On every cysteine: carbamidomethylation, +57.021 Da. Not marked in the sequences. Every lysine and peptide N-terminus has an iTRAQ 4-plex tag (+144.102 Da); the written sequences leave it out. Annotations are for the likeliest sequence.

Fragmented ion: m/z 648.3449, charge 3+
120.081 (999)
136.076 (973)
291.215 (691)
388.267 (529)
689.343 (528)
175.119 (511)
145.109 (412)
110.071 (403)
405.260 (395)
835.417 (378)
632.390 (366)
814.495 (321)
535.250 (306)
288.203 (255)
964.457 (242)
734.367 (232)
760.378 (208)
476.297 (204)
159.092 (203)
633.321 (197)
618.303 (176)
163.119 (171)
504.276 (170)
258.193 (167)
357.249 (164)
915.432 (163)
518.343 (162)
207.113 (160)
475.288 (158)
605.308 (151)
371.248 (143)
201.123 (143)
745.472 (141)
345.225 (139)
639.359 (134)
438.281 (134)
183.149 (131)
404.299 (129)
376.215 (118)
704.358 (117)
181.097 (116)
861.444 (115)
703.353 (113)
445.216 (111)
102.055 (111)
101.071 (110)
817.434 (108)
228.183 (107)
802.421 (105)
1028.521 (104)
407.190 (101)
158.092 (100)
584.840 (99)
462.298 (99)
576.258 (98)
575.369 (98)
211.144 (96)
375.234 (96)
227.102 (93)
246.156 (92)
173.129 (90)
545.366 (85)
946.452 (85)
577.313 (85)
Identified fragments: 175.119 = y1 +R, 288.203 = y2 +L, 375.234 = y3 +S, 504.276 = y4 +E, 633.321 = y5 +E, 734.367 = y6 +T, 835.417 = y7 +T, 964.457 = y8 +E, 258.193 = b1 +L, 405.260 = b2 +F, 518.343 = b3 +I, 575.369 = b4 +G, 632.390 = b5 +G, 745.472 = b6 +L, 158.092 = y1-NH3, 946.452 = y8-H2O, 814.495 = b7-H2O, 102.055 = E immonium, 120.081 = F immonium, 145.109 = cleaved tag
Shortlist: {"LFIGGLSFETTEESLR": "99%"}
Mods: only the fixed ones; Formula: C85[13C]3H139N20[15N]O28; Matched intensity: 40%; Backbone bonds with an ion: 14 of 15; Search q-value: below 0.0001; Source protein: Heterogeneous nuclear ribonucleoproteins A2/B1 (Hnrnpa2b1, O88569); Organism: Mus musculus; Observed mass: 1942.013 Da

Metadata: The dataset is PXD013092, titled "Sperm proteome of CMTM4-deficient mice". Sample from Mus musculus. The sample: material: sperm; itraq mix: Cmtm4 knockout and wild type. Proteins were cut into peptides with trypsin. MS/MS acquired on Q Exactive.